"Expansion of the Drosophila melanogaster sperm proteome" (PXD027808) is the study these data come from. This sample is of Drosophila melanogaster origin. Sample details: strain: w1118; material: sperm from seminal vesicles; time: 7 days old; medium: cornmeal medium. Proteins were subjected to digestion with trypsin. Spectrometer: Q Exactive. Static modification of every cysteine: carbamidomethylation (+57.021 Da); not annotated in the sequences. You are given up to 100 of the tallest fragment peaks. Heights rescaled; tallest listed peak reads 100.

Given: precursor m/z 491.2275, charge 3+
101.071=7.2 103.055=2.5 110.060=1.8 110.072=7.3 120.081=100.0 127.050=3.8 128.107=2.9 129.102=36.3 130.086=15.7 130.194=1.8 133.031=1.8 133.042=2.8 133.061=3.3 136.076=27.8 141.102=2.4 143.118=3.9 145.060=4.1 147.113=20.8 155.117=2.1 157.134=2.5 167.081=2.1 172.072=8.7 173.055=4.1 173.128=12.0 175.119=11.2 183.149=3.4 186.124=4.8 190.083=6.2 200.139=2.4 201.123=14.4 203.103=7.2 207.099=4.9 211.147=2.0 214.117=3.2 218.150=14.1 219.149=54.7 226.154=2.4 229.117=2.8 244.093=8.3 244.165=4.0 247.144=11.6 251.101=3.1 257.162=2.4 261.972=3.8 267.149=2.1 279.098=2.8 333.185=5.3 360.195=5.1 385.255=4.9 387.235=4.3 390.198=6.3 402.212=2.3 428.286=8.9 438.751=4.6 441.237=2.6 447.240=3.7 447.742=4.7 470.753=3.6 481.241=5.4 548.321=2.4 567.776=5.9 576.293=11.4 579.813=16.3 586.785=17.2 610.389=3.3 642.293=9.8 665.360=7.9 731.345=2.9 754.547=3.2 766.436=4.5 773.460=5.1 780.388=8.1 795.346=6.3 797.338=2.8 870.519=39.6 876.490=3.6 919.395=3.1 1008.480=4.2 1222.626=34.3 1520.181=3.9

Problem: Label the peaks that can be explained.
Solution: 147.113 -> y1, 390.198 -> y3, 665.360 -> y5, 333.185 -> y5^2, 780.388 -> y6, 447.240 -> y7^2, 173.055 -> b2, 129.102 -> y1-H2O, 130.086 -> y1-NH3, 145.060 -> a2, 101.071 -> Imm-Q, 120.081 -> Imm-F, 136.076 -> Imm-Y

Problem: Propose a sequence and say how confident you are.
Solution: DGQYDLDFKNEK, 99%

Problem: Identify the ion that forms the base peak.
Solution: Ion Imm-F is the peak at m/z 120.081: the immonium ion of phenylalanine.

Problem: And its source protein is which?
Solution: Enolase (Eno, P15007), residues 321 to 332.

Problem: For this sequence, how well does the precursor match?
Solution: Theory gives m/z 491.2282; the error is then -1.4 ppm.